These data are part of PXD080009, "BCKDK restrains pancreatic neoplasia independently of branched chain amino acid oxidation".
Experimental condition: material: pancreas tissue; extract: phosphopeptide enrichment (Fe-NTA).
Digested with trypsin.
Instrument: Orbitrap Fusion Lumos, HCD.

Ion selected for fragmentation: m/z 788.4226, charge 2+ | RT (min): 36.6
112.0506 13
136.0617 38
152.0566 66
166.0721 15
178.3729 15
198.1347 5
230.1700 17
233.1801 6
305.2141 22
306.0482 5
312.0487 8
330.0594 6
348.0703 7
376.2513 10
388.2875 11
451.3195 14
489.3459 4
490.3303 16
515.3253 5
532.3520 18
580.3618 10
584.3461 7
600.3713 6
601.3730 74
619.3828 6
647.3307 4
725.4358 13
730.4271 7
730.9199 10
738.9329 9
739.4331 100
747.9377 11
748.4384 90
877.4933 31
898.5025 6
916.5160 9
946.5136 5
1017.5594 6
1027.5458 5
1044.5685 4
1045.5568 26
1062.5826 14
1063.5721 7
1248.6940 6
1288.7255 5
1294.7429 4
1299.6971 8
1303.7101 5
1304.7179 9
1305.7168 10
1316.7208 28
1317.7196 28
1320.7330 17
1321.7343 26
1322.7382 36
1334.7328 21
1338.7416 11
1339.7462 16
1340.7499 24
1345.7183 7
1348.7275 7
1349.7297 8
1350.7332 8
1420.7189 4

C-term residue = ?
Lysine, symbol K.

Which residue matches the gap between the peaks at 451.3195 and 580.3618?
The distance between the peaks is 129.0423, which fits the residue mass of glutamate (E), 129.0426.

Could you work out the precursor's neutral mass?
Using (m/z − 1.00728) × 2, the mass is 1574.831 Da.

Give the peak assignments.
305.2141 (intact tag); 376.2513 (b1); 451.3195 (y1); 515.3253 (b2-NH3); 532.3520 (b2); 580.3618 (y2); 601.3730 (b3-H3PO4); 739.4331 (precursor-H3PO4²⁺); 877.4933 (y5); 898.5025 (b6-H3PO4); 946.5136 (y6-H3PO4); 1027.5458 (b7-H3PO4)

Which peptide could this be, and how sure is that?
1) (tmtpro)-ARS(ph)PAEEK(tmtpro) (0.99)

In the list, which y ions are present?
y1, y2 and y5.

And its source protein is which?
Serine/threonine-protein kinase PRP4 homolog (Prp4k, Q61136), residues 256 to 263 (other genes whose proteins hold it: 1).

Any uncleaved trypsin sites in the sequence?
The number of missed sites is 1: after R2.

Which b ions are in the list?
b1 and b2.